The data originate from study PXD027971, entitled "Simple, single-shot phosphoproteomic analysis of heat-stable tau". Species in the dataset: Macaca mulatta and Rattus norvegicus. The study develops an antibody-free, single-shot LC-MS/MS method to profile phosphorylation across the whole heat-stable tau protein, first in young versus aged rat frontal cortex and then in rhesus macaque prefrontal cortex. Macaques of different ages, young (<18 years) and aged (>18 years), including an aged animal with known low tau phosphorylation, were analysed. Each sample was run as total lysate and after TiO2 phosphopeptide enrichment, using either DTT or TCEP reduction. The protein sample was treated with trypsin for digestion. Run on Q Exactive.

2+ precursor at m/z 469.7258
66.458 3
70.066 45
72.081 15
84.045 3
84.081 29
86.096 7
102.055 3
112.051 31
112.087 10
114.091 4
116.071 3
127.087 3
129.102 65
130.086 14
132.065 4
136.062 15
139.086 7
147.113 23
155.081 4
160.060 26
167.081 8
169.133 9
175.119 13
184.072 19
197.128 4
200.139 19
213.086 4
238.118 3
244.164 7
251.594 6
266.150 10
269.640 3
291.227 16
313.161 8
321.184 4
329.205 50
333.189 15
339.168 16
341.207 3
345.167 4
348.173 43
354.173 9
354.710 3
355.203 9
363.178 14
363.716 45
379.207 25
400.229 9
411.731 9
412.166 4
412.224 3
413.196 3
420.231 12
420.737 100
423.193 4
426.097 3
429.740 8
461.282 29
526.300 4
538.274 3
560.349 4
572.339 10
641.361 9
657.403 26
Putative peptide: GGS(ph)PVKASR
Certainty: 99%
Next best: none
Modifications: phosphorylation on S3
Molecular formula: C35H64N13O15P
Calculated monoisotopic mass: 937.4382 Da
Precursor mass error: -1.3 ppm
Cleavages seen: 5 of 8
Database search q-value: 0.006
Taxon: Macaca mulatta
Observed mass: 937.437 Da
Fragment matches:
y1: 175.119
y3: 333.189
y4: 461.282
y5: 560.349
y6: 657.403
y6++: 329.205
y7-H3PO4++: 363.716
b3-H3PO4: 184.072
precursor-H3PO4++: 420.737
imm. P: 70.066
imm. V: 72.081
imm. K-NH3: 84.081
imm. R-NH3: 112.087